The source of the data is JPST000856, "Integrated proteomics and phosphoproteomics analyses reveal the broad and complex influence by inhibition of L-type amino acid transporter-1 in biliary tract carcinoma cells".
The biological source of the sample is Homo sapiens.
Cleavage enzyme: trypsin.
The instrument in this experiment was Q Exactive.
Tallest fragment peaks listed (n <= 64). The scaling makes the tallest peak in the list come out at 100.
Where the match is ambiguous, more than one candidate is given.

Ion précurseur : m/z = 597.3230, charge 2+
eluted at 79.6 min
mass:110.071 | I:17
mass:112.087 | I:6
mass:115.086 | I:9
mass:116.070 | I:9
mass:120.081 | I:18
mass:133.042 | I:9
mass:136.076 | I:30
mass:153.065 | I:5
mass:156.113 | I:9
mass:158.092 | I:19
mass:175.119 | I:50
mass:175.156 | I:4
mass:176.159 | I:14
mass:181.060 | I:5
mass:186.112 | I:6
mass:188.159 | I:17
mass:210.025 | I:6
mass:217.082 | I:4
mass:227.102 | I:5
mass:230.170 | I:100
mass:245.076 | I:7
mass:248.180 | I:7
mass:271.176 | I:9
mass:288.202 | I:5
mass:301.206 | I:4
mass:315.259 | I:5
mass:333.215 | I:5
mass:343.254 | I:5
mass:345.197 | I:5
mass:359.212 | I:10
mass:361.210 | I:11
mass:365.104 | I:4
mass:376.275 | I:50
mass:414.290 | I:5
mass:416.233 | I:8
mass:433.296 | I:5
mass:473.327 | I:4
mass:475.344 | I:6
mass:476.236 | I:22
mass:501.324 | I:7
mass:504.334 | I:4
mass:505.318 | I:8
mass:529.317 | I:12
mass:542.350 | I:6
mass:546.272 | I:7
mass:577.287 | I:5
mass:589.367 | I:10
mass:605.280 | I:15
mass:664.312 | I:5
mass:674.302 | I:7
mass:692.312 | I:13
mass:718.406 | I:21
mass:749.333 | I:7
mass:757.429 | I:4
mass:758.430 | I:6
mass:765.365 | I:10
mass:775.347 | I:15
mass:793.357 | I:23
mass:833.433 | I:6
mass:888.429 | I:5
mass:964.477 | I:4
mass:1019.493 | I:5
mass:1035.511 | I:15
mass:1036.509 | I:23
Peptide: [TMT6plex]-MDESTLLR
Confidence: very strong, 99%
Could also be: none found
Calculated monoisotopic mass: 1192.6325 Da | Error: -0.9 ppm | Cleavages seen: 7 of 7 | Order not shown by the fragments: none
Peak annotations: 112.087: R-NH3 immonium | 158.092: y1-NH3 | 175.119: y1 | 230.170: intact tag | 271.176: y2-NH3 | 288.202: y2 | 333.215: a1 | 361.210: b1 | 476.236: b2 | 577.287: a3 | 589.367: y5 | 605.280: b3 | 664.312: a4 | 674.302: b4-H2O | 692.312: b4 | 718.406: y6 | 765.365: a5 | 775.347: b5-H2O | 793.357: b5 | 833.433: y7 | 888.429: b6-H2O